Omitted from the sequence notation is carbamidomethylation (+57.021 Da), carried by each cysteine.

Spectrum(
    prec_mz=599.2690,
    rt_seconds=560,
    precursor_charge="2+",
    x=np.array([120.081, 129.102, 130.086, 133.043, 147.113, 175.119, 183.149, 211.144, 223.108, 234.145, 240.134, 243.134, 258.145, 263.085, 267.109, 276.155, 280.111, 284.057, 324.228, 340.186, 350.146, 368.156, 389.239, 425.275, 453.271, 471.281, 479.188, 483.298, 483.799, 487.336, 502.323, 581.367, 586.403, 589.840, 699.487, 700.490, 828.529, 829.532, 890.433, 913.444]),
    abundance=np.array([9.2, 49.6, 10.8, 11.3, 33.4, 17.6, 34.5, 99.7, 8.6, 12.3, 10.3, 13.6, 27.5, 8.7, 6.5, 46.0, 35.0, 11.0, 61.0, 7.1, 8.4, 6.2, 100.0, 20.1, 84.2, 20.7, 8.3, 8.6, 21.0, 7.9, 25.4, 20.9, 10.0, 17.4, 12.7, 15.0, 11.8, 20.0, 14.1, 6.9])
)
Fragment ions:
imm(F)	120.081
y1-H2O	129.102
y1-NH3	130.086
a1	133.043
y1	147.113
y2	234.145
a2	280.111
y8	890.433
First choice: CFNNNSNLSK (confidence 0.90)
Modified residues: only the fixed ones | Calculated mass: 1196.5244 Da | Precursor mass error: -0.8 ppm | Explained intensity: 18% | Bonds covered: 3 of 9 | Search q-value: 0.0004 | Species: Homo sapiens | Measured neutral mass: 1196.523 Da

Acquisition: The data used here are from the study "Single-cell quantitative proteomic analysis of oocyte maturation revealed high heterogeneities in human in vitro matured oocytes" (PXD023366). Sample species: Homo sapiens. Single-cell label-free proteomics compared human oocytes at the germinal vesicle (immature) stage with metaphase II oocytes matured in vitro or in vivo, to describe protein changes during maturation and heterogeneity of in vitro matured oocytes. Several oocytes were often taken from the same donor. Sample details: material: oocyte (single cell); time: metaphase II; treatment: in vivo maturation. Proteolytic enzyme: trypsin. The instrument in this experiment was Q Exactive HF; ions were fragmented by HCD.